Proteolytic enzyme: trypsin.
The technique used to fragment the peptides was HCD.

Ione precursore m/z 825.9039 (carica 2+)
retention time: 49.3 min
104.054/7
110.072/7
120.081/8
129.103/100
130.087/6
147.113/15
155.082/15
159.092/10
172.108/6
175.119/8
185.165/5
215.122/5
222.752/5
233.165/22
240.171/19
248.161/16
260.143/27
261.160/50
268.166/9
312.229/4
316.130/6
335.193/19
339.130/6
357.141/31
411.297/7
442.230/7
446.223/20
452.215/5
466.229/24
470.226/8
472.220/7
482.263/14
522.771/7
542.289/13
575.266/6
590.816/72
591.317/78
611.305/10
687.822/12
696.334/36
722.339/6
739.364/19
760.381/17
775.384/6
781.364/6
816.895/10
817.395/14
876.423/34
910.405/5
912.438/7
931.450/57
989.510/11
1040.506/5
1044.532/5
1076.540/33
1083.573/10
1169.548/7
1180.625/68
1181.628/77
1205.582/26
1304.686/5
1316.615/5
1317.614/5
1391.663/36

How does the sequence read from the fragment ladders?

With m/z 825.9039 and charge 2+, the precursor has a neutral mass of 1649.793 Da.

y ladder as read from the C-terminus, with water plus a proton (19.018) as the base:
y1 147.113: +128.095 = K
y2 248.161: +101.048 = T
y3 335.193: +87.032 = S
y4 482.263: +147.070 = F
y5 611.305: +129.042 = E
y6 739.364: +128.059 = Q
y7 876.423: +137.059 = H
y8 989.510: +113.087 = L/I
y9 1076.540: +87.030 = S
y10 1205.582: +129.042 = E
y11 1391.663: +186.081 = W
Spacing between the final y ion and MH+: 259.14 = a gap, perhaps K + M

b ladder as read from the N-terminus, with a proton (1.007) as the base:
b2 260.143: +259.136 = a gap, perhaps K + M
b3 446.223: +186.080 = W
b4 575.266: +129.043 = E
b6 775.384: +200.118 = a gap, perhaps L/I + S, or T + V
b7 912.438: +137.054 = H
b8 1040.506: +128.068 = Q
b9 1169.548: +129.042 = E
b10 1316.615: +147.067 = F
Delta mass, final b ion to full peptide (MH+ minus water): 316.17 = residues not identified by this step

These singly charged ions give only part of the sequence: {259.136}WESLHQEFSTK. L stands for leucine or isoleucine, which have the same mass.

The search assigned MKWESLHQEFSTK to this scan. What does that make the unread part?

MK weighs 259.135, for the gap of 259.136.
The peptide's calculated mass is 1649.787 Da.

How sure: 0.99
Annotation: 104.054: imm. M | 110.072: imm. H | 120.081: imm. F | 129.103: y1-H2O | 130.087: y1-NH3 | 147.113: y1 | 159.092: imm. W | 248.161: y2 | 260.143: b2 | 335.193: y3 | 446.223: b3 | 482.263: y4 | 575.266: b4 | 611.305: y5 | 687.822: y11-NH3^2 | 696.334: y11^2 | 722.339: y6-NH3 | 739.364: y6 | 760.381: y12^2 | 775.384: b6 | 816.895: parent-H2O^2 | 817.395: parent-NH3^2 | 876.423: y7 | 912.438: b7 | 989.510: y8 | 1040.506: b8 | 1076.540: y9 | 1169.548: b9 | 1205.582: y10 | 1316.615: b10 | 1317.614: b10 iso1 | 1391.663: y11